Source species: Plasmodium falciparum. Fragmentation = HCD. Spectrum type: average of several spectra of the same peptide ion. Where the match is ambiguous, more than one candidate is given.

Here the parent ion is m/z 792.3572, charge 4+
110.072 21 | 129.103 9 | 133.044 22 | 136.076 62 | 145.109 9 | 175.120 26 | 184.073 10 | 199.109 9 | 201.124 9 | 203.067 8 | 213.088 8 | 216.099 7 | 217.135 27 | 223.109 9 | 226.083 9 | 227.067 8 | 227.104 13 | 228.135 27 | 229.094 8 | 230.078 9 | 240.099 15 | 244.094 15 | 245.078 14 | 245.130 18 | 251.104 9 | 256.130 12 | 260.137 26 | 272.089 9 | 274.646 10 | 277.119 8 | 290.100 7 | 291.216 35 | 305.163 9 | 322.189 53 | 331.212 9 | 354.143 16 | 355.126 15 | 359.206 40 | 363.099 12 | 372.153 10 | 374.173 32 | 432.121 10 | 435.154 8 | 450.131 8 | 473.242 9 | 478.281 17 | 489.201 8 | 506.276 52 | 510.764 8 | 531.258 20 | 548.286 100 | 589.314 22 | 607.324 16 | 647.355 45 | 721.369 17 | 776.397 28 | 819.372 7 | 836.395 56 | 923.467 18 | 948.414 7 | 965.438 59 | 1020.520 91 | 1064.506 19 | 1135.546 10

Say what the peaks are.
175.120 → y1
322.189 → y2
548.286 → y4
274.646 → y4 2+
647.355 → y5
776.397 → y6
923.467 → y7
1020.520 → y8
510.764 → y8 2+
1135.546 → y9
260.137 → b1
359.206 → b2
506.276 → b3
607.324 → b4
721.369 → b5
836.395 → b6
965.438 → b7
1064.506 → b8
305.163 → y2-NH3
531.258 → y4-NH3
589.314 → b4-H2O
819.372 → b6-NH3
948.414 → b7-NH3
331.212 → a2
478.281 → a3
199.109 → int. PE-CO
203.067 → int. SD
213.088 → int. DP
216.099 → int. TN
217.135 → int. PF-CO
223.109 → int. SY-CO
227.067 → int. DE-H2O
227.104 → int. PE
228.135 → int. VQ
230.078 → int. ND
244.094 → int. QD
245.078 → int. DE
245.130 → int. PF
251.104 → int. SY
272.089 → int. SDS-H2O
277.119 → int. FE
290.100 → int. SDS
363.099 → int. C(+57.02)SD
372.153 → int. QQD
374.173 → int. PFE
450.131 → int. C(+57.02)SDS
473.242 → int. PFEV
489.201 → int. DPFE
133.044 → immonium C(cam)
136.076 → immonium Y
145.109 → whole tag

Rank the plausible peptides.
(+144.10)-DVFTNDEVC(+57.02)SDSYVQQDPFEVPEFR (99%)

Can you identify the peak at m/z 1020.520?
m/z 1020.520 is due to y8, that is, the last 8 residues (PFEVPEFR), charge 1+.

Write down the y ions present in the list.
y1, y2, y4, y5, y6, y7, y8 and y9.

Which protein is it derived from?
Translationally-controlled tumor protein homolog (TCTP, Q8I3Z5), residues 6 to 30.